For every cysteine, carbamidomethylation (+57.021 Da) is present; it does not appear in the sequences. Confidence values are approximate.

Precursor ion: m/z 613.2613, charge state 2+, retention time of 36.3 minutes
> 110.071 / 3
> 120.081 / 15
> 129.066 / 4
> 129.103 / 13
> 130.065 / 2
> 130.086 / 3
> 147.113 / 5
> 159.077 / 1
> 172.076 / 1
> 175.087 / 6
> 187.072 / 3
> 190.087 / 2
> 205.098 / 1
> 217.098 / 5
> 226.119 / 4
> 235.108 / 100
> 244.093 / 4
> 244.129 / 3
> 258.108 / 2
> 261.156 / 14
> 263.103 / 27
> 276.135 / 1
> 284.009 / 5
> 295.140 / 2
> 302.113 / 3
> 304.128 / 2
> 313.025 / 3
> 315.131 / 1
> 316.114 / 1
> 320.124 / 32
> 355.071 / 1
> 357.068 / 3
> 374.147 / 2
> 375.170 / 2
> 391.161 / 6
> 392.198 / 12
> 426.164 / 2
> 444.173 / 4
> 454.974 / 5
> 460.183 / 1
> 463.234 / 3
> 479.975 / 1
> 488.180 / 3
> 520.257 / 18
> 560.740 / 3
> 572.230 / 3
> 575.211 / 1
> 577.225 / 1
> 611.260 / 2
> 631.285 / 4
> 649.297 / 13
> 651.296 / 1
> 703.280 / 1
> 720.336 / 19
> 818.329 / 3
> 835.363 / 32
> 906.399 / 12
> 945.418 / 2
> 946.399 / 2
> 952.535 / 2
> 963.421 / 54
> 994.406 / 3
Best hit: DFGADAQ[Deamidated]GAMNK 99%
Modified residues: deamidation on Q7; Chemical formula: C50H76N14O20S; Calculated monoisotopic mass: 1224.5081 Da; Backbone bonds with an ion: 10 of 11; Protein match: Myoglobin (MB, P02144); Observed mass: 1224.508 Da; Stretches of unproven order: D1-F2
Fragment assignments:
mz,ion
235.11,a2
963.42,y10
320.12,b3
835.36,y8
263.10,b2
720.34,y7
520.26,y5
120.08,imm. F
261.16,y2
129.10,y1-H2O
649.30,y6
906.40,y9
392.20,y3
391.16,b4
147.11,y1
244.09,internal-GAD
129.07,internal-GA
244.13,y2-NH3
463.23,y4
488.18,b5-H2O
130.09,y1-NH3
187.07,internal-AD
818.33,y8-NH3
302.11,b3-H2O
946.40,y10-NH3
945.42,y10-H2O
374.15,internal-GAMN
258.11,internal-ADA
375.17,y3-NH3
316.11,internal-DAQ[Deamidated]
159.08,internal-AD-CO
315.13,internal-GADA
205.10,internal-FG
577.23,b6
276.14,internal-FGA

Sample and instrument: The sample was sourced from Homo sapiens. Fragmentation method: HCD.